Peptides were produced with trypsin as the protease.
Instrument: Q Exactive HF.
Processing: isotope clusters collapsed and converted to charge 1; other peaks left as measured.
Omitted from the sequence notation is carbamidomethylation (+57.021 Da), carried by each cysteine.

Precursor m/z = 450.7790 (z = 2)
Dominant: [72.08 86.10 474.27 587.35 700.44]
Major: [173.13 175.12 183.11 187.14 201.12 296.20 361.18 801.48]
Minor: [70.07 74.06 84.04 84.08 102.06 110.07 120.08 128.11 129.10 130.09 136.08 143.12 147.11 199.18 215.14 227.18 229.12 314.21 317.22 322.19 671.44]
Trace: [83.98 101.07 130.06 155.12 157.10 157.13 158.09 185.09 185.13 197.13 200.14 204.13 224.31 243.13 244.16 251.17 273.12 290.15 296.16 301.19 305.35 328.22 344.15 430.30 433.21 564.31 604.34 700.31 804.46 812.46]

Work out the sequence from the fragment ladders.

The precursor is at m/z 450.7790, its charge is 2+, and its neutral mass is 899.543 Da.

y series | from C-terminus | start H2O + H+ (19.018):
y1 175.12: +156.10 = R
y2 290.15: +115.03 = D
y3 361.18: +71.03 = A
y4 474.27: +113.09 = L/I
y5 587.35: +113.08 = L/I
y6 700.44: +113.09 = L/I
y7 801.48: +101.04 = T
Subtract the last y ion from the whole peptide (MH+): 99.07 = V

b ladder, read from the N-terminal end, beginning with a proton (1.007):
b2 201.12: +200.11 = a gap consistent with L/I + S, or T + V
b3 314.21: +113.09 = L/I

Peptide matched to the spectrum: VTLLLADR, computed mass 899.544 Da. These steps cannot tell L from I.

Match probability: 99%
Peak identities: 72.08: immonium V | 74.06: immonium T | 86.10: immonium L/I | 157.13: internal LA-CO | 158.09: y1-NH3 | 173.13: a2 | 175.12: y1 | 183.11: b2-H2O | 185.13: internal LA | 187.14: internal TL-CO | 197.13: internal TL-H2O | 199.18: internal LL-CO | 201.12: b2 | 215.14: internal TL | 227.18: internal LL | 273.12: y2-NH3 | 290.15: y2 | 296.20: b3-H2O | 314.21: b3 | 328.22: internal TLL | 344.15: y3-NH3 | 361.18: y3 | 474.27: y4 | 587.35: y5 | 700.44: y6 | 801.48: y7